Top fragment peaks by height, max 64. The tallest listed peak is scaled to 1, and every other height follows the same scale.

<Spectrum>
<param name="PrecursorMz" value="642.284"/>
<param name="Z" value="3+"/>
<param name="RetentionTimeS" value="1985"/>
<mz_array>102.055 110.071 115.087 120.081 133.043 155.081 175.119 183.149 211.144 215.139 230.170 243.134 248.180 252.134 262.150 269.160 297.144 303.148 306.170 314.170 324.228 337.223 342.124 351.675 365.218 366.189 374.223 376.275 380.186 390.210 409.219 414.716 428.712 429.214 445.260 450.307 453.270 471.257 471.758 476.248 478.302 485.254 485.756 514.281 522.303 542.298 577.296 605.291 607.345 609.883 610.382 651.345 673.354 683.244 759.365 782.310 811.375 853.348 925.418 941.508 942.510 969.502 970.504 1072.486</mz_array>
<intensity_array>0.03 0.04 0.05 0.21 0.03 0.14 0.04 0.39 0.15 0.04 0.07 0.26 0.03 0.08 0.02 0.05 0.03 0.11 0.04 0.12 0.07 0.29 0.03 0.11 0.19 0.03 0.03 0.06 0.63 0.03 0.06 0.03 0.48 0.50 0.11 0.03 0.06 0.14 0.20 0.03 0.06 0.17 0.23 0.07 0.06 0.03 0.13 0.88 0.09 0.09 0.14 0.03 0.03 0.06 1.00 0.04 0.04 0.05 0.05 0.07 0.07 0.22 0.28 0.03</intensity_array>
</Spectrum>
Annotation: 175.119 (y1+ +R), 262.150 (y2+ +S), 409.219 (y3+ +F), 522.303 (y4+ +L), 651.345 (y5+ +E), 811.375 (y6+ +C[Carbamidomethyl]), 925.418 (y7+ +N), 1072.486 (y8+ +F), 342.124 (b3+ +M[Oxidation]HG), 683.244 (b6+ +PDE), 782.310 (b7+ +V), 853.348 (b8+ +A), 102.055 (E immonium), 110.071 (H immonium), 120.081 (F immonium), 133.043 (C(cam) immonium)
Possible peptides:
- M[Oxidation]HGPDEVAFNC[Carbamidomethyl]ELFSR (strong)
Modifications: oxidation on M1 and carbamidomethylation on C11
Elemental formula: C82H121N23O27S2
Theoretical neutral mass: 1923.8244 Da
Protein's organism: Oceanidesulfovibrio marinus
Residues the ladder does not order: M1-G3, P4-E6

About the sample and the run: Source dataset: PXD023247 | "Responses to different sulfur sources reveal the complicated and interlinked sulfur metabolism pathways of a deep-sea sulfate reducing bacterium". The sample comes from Oceanidesulfovibrio marinus. Conditions of this sample: run type: fraction series; strain: CS1; material: cells. Digest: trypsin. MS/MS on Q Exactive Plus, fragmentation by HCD.